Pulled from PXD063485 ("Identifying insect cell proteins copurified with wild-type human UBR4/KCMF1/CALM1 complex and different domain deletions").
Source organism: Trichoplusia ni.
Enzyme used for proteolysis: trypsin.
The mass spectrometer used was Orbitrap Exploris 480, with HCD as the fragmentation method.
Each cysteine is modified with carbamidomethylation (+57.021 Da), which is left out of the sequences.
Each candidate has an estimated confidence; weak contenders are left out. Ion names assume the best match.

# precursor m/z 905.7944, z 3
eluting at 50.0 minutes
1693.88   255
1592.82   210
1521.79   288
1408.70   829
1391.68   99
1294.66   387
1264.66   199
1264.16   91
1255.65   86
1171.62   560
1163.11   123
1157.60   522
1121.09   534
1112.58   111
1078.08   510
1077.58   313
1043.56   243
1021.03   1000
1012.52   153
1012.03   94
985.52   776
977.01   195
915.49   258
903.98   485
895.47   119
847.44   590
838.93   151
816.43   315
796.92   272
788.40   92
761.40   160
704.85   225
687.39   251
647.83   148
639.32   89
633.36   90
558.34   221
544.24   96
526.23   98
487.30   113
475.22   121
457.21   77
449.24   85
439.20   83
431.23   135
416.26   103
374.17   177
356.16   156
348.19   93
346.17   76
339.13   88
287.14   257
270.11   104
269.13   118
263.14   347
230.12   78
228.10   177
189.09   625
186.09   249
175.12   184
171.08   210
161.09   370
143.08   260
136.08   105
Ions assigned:
- y1, 175.12
- y3, 416.26
- y4, 487.30
- y5, 558.34
- y6, 687.39
- y7, 816.43
- y8, 915.49
- y9, 1043.56
- y10, 1157.60
- y11, 1294.66
- y11^2, 647.83
- y12, 1408.70
- y12^2, 704.85
- y13, 1521.79
- y13^2, 761.40
- y14, 1592.82
- y14^2, 796.92
- y15, 1693.88
- y15^2, 847.44
- y16^2, 903.98
- y17^2, 985.52
- y18^2, 1021.03
- y19^2, 1077.58
- y20^2, 1121.09
- y21^2, 1171.62
- y23^2, 1264.16
- b2, 189.09
- b4, 374.17
- b5, 475.22
- y8-H2O^2, 449.24
- y11-NH3^2, 639.32
- y12-NH3, 1391.68
- y14-NH3^2, 788.40
- y15-NH3^2, 838.93
- y16-NH3^2, 895.47
- y17-NH3^2, 977.01
- y18-H2O^2, 1012.03
- y18-NH3^2, 1012.52
- y20-NH3^2, 1112.58
- y21-NH3^2, 1163.11
- y23-NH3^2, 1255.65
- b2-H2O, 171.08
- b3-H2O, 228.10
- b4-H2O, 356.16
- b5-H2O, 457.21
- b6-H2O, 544.24
- a2, 161.09
- a4, 346.17
- int AA, 143.08
- int GQ, 186.09
- int QT, 230.12
- int TGQ-H2O, 269.13
- int TGQ, 287.14
- int LAY, 348.19
- imm Y, 136.08
- y19^2 iso1, 1078.08
- y23^2 iso1, 1264.66
Proposed peptide: STGQTSLAYLTAINHNQVEEAAQLR
Confidence in the match: 99%
Modifications: none | Theoretical neutral mass: 2714.3624 Da | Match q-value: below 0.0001 | Source protein: Coatomer subunit alpha (LOC113495443, A0A7E5VNQ1) | Position in protein: 763-787 | Neutral mass: 2714.361 Da | Order not fixed by the main ion series: S1-T2, G3-Q4, Q23-L24